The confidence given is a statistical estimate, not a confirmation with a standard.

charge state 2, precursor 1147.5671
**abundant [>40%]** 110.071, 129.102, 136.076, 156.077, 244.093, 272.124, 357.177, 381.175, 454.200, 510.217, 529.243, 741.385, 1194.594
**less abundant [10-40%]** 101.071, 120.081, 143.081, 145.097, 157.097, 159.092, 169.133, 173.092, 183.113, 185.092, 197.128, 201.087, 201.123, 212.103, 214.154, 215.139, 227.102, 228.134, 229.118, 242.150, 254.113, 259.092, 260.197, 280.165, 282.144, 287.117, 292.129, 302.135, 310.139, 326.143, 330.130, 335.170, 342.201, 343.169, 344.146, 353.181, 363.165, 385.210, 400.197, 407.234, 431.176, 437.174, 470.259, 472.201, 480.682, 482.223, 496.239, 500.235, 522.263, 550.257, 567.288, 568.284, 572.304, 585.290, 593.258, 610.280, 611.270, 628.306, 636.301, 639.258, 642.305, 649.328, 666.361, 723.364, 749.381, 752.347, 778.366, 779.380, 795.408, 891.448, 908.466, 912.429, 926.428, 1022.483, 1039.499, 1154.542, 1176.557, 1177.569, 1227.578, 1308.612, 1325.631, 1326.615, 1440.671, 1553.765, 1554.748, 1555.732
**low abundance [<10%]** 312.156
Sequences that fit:
  GVDLDQLLDMPNNQLVELMH 0.99
Mods: none
Calculated monoisotopic mass: 2293.1083 Da
Bonds covered: 12 of 19
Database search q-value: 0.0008
Protein: 40S ribosomal protein S15 (RpS15, Q7JZW2)
Observed mass: 2293.120 Da
Cleavage: one end was not made by the enzyme
Stretches of unproven order: G1-V2, Q6-L7, P11-V16
Marked peaks:
101.071 immonium Q
110.071 immonium H
129.102 a2
156.077 y1
157.097 b2
254.113 b3-H2O
272.124 b3
287.117 y2
326.143 int(PNN)
342.201 int(LLD)
344.146 int(DLD)
357.177 int(LDQ)
385.210 b4
400.197 y3
470.259 int(LDQL)
472.201 int(DLDQ)
482.223 b5-H2O
500.235 b5
529.243 y4
567.288 int(PNNQL)
610.280 b6-H2O
611.270 b6-NH3
666.361 int(PNNQLV)
723.364 b7-H2O
741.385 b7
1177.569 y10-NH3
1194.594 y10
1308.612 y11-NH3
1325.631 y11
1440.671 y12
1553.765 y13

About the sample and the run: The sample was taken from Drosophila melanogaster. The enzyme used for digestion was trypsin. The mass spectrometer used was Q Exactive, with HCD as the fragmentation method.